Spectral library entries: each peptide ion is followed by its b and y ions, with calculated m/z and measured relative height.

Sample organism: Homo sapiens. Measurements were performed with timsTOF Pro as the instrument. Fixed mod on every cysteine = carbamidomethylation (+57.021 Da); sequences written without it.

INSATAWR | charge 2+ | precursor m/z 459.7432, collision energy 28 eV
386.203 0.63 b4+ | 487.251 0.63 b5+ | 533.283 0.56 y4+ | 558.288 1.00 b6+ | 604.320 0.96 y5+ |
691.352 0.68 y6+ | 805.395 0.57 y7+

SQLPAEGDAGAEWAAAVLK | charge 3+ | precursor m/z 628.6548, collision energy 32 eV
329.182 0.23 b3+ | 359.265 0.81 y3+ | 430.302 0.98 y4+ | 501.340 1.00 y5+ | 572.377 0.99 y6+ |
758.456 0.92 y7+ | 778.391 0.99 y16++ | 958.536 0.57 y9+ | 1201.621 0.61 y12+

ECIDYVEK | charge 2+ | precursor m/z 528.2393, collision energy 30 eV
276.155 0.34 y2+ | 290.081 0.38 b2+ | 375.224 0.64 y3+ | 403.165 0.11 b3+ | 538.287 1.00 y4+ |
653.314 0.85 y5+ | 681.255 0.26 b5+ | 766.398 0.51 y6+ | 780.323 0.18 b6+ | 926.429 0.31 y7+

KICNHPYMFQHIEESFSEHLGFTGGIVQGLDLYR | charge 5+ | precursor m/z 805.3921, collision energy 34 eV
338.182 0.57 y2+ | 432.732 0.70 y7++ | 451.266 0.65 y3+ | 566.293 0.62 y4+ | 653.319 0.68 b5+ |
660.305 0.91 b10++ | 679.377 0.41 y5+ | 728.834 0.84 b11++ | 736.399 0.69 y6+ | 864.457 1.00 y7+ |
963.526 0.79 y8+ | 981.508 0.80 y18++ | 1074.985 0.64 b17++ | 1293.089 0.45 b21++

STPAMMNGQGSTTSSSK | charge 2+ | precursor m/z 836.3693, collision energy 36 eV
321.177 0.69 y3+ | 408.209 0.42 y4+ | 488.217 0.09 b5+ | 509.257 1.00 y5+ | 610.304 0.72 y6+ |
697.336 0.45 y7+ | 754.358 0.35 y8+ | 939.438 0.31 y10+ | 1053.481 0.35 y11+ | 1184.521 0.19 y12+ |
1315.562 0.30 y13+